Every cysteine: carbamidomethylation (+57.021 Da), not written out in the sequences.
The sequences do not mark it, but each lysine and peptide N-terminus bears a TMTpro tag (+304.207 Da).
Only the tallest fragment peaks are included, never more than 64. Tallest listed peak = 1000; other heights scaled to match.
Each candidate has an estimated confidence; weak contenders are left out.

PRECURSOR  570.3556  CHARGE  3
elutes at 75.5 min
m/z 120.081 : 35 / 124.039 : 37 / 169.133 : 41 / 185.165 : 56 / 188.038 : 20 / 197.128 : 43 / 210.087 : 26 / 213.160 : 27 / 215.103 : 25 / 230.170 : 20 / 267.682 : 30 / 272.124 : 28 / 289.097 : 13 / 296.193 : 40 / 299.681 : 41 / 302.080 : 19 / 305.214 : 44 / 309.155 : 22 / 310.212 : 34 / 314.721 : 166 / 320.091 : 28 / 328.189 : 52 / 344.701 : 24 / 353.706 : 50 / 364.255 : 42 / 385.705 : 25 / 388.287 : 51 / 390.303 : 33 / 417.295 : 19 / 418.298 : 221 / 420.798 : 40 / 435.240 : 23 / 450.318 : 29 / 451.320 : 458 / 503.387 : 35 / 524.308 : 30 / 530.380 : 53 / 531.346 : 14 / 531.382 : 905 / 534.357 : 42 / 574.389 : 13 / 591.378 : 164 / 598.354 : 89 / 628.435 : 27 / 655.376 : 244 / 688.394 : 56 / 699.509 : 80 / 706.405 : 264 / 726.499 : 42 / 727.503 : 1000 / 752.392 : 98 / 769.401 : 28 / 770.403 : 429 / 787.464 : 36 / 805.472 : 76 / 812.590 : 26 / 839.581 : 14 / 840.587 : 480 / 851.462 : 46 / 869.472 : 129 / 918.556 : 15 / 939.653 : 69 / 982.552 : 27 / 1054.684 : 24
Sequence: LIPVLVN(+0.98)GM(+15.99)K [0.99]
Modified residues: deamidation on N7 and oxidation on M9 | Elemental formula: C66[13C]14H139N13[15N]4O20S | Calculated mass: 1708.0454 Da | Matched intensity: 87% | Bond coverage: 9 of 9 | Organism: Mus musculus | Order taken from the database: none
Peak assignments:
169.13 internal PV-CO
185.17 internal VL-CO
197.13 internal PV
213.16 internal VL
215.10 internal VN(+0.98)
267.68 y2-CH4SO++
272.12 internal VN(+0.98)G
296.19 y3-CH4SO++
299.68 y2++
305.21 cleaved tag
310.21 internal IPV
320.09 internal N(+0.98)GM(+15.99)
328.19 y3++
353.71 y4-CH4SO++
385.71 y4++
390.30 a1
418.30 b1
435.24 y5++
451.32 y1
503.39 a2
524.31 internal PVLVN(+0.98)
531.38 b2
534.36 y2-CH4SO
591.38 y3-CH4SO
598.35 y2
628.44 b3
655.38 y3
699.51 a4
706.41 y4-CH4SO
727.50 b4
752.39 y4-H2O
770.40 y4
805.47 y5-CH4SO
812.59 a5
840.59 b5
869.47 y5
918.56 y6-CH4SO
939.65 b6
982.55 y6
1054.68 b7

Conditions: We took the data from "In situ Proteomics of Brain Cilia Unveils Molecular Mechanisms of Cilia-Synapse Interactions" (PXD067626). Species of origin: Mus musculus. Recorded for this sample: extract: streptavidin-enriched biotinylated proteins; fraction: fraction 10. Digestion was done with trypsin. Precursor fragmentation: HCD.